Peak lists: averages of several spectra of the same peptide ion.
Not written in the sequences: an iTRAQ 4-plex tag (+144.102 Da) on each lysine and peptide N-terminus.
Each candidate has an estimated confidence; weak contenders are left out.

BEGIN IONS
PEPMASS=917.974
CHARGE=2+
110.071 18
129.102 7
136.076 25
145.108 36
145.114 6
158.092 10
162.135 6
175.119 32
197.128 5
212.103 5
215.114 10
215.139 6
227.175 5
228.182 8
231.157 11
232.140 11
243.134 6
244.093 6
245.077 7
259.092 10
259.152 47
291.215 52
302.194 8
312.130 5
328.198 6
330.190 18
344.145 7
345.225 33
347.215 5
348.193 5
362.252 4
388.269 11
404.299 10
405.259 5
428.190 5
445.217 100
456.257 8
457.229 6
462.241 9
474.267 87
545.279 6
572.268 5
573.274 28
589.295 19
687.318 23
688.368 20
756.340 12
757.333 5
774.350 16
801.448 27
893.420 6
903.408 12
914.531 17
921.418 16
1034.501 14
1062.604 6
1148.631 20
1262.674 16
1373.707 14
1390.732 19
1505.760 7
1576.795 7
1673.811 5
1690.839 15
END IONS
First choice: NADQNSFIIVDELGR
Assignment confidence: 0.99
PTMs: only the fixed ones
Elemental formula: C76[13C]3H127N22[15N]O27
Share of listed intensity explained: 79%
Residues whose order the peaks leave open: none
Explained peaks: tag ion = 145.108; y(1)-NH3 = 158.092; y(1) = 175.119; y(2)-NH3 = 215.114; internal EL-CO = 215.139; internal II = 227.175; a(1) = 231.157; y(2) = 232.140; internal EL = 243.134; internal DQ = 244.093; internal DE = 245.077; b(1) = 259.152; a(2) = 302.194; y(3)-NH3 = 328.198; b(2) = 330.190; internal VDE = 344.145; y(3) = 345.225; internal SFI = 348.193; b(3)-NH3 = 428.190; b(3) = 445.217; y(4)-H2O = 456.257; internal IVDE = 457.229; internal NSFI = 462.241; y(4) = 474.267; a(4) = 545.279; y(5)-NH3 = 572.268; b(4) = 573.274; y(5) = 589.295; b(5) = 687.318; y(6) = 688.368; b(6)-H2O = 756.340; b(6)-H2O isotope = 757.333; b(6) = 774.350; y(7) = 801.448; a(7) = 893.420; b(7)-H2O = 903.408; y(8) = 914.531; b(7) = 921.418; b(8) = 1034.501; y(10) = 1148.631; y(11) = 1262.674; y(12)-NH3 = 1373.707; y(12) = 1390.732; y(13) = 1505.760; y(14) = 1576.795

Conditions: organism=Plasmodium falciparum. Fragmentation was done with HCD.